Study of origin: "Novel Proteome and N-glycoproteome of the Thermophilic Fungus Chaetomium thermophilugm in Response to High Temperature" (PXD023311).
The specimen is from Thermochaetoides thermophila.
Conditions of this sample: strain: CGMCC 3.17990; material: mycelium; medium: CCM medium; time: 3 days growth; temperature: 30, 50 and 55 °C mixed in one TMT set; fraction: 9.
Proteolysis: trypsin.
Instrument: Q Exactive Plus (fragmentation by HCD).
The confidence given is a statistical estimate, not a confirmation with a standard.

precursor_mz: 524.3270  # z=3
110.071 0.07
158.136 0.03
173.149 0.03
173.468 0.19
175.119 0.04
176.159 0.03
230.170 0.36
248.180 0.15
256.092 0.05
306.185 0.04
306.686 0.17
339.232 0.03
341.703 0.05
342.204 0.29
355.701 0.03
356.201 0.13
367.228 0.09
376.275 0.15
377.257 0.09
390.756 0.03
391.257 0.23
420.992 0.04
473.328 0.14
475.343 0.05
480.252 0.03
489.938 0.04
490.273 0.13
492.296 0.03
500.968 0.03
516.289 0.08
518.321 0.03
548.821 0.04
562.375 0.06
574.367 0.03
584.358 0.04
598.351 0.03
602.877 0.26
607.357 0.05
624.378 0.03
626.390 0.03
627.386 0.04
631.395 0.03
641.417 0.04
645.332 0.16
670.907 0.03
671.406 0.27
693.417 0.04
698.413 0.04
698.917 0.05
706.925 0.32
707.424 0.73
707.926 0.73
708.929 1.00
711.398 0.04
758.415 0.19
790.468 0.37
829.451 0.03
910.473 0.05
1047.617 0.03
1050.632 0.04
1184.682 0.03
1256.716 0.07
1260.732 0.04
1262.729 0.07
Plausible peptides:
- (+229.16)-HGK(+229.16)PMSVK(+229.16) | 0.99
Molecular formula: C62[13C]12H126N15[15N]3O16S | Precursor error: -2.7 ppm | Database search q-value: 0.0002 | Species: Chaetomium thermophilum | Measured neutral mass: 1569.959 Da
Matched peaks: 376.275: y1, 475.343: y2, 562.375: y3, 693.417: y4, 790.468: y5, 574.367: y6 2+, 602.877: y7 2+, 367.228: b1, 391.257: b3 2+, 548.821: b6 2+, 598.351: b7 2+, 339.232: a1, 518.321: precursor-H2O 3+, 110.071: imm H, 230.170: cleaved tag